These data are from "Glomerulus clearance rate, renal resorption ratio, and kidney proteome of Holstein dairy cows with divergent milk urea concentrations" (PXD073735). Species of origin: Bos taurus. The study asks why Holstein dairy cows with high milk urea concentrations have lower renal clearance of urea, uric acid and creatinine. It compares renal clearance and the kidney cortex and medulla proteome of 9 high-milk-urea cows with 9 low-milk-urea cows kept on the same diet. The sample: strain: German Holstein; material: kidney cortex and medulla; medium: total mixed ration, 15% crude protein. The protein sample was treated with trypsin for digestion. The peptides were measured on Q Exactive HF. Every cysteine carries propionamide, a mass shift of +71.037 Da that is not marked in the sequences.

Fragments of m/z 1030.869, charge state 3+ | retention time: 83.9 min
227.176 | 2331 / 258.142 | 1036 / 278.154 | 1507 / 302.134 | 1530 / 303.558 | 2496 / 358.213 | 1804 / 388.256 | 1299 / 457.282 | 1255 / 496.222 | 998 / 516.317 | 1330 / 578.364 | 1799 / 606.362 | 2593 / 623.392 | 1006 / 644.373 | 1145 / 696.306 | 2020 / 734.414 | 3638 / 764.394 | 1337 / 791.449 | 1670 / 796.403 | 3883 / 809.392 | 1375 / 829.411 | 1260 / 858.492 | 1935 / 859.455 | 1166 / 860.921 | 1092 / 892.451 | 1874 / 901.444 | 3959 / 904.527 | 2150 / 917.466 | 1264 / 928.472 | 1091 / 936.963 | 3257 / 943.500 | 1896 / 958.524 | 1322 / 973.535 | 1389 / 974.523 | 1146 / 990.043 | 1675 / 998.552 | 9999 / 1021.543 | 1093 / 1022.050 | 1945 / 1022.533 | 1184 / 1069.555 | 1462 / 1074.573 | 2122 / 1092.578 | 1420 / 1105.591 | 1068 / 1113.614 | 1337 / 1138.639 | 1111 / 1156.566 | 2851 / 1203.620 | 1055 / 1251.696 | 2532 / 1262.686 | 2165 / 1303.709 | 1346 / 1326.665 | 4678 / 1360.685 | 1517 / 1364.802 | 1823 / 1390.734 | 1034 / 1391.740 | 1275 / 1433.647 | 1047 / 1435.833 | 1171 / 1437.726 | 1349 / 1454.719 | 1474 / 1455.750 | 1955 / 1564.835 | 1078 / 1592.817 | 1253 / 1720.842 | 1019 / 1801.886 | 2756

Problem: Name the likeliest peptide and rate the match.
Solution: TAELSPFIVFIAPTDQGTQTDTLQQLQK
Conf.: 0.99

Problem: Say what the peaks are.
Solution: [(258.142, "y2-NH3"), (302.134, "b3"), (358.213, "internal PFI"), (388.256, "y3"), (457.282, "internal PFIV"), (516.317, "y4"), (644.373, "y5"), (858.492, "y7"), (859.455, "b8"), (892.451, "y16-H2O^2+"), (901.444, "y16^2+"), (928.472, "y17-NH3^2+"), (936.963, "y17^2+"), (958.524, "b9"), (973.535, "y8"), (1074.573, "y9"), (1105.591, "b10"), (1303.709, "y11"), (1360.685, "y12"), (1801.886, "y16")]

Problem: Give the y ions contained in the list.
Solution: y3, y4, y5, y7, y8, y9, y11, y12, y16 and y17.

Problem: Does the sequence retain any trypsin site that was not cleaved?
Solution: No site was missed.

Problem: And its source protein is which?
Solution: 55 kDa erythrocyte membrane protein (MPP1, Q17QN6), residues 390 to 417.

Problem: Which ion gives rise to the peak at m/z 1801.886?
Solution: Peak m/z 1801.886 -> y16: the last 16 residues (PTDQGTQTDTLQQLQK), charge 1+.